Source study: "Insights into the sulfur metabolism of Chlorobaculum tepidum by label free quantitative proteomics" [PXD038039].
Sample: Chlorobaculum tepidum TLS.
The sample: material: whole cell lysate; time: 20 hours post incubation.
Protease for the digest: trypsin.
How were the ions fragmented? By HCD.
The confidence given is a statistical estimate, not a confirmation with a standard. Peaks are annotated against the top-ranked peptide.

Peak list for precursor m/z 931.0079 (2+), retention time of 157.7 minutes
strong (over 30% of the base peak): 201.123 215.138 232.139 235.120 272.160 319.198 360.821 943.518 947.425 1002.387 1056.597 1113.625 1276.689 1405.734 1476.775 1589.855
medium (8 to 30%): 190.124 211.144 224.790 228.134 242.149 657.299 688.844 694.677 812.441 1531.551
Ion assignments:
- 228.134: int. NL
- 232.139: y_2
- 272.160: b_3
- 943.518: y_8
- 1056.597: y_9
- 1113.625: y_10
- 1276.689: y_11
- 1405.734: y_12
- 1476.775: y_13
- 1589.855: y_14
Potential peptides:
* SAIIAEYGIEENLILGR (confident)
Mods: none
Elemental formula: C83H137N21O27
Bonds covered: 8 of 16
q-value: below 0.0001
Source protein: ABC transporter, ATP-binding protein (CT1197.1, Q4W545)
Organism: Chlorobaculum tepidum
Observed mass: 1860.001 Da
Stretches of unproven order: S1-I3, E10-L15, G16-R17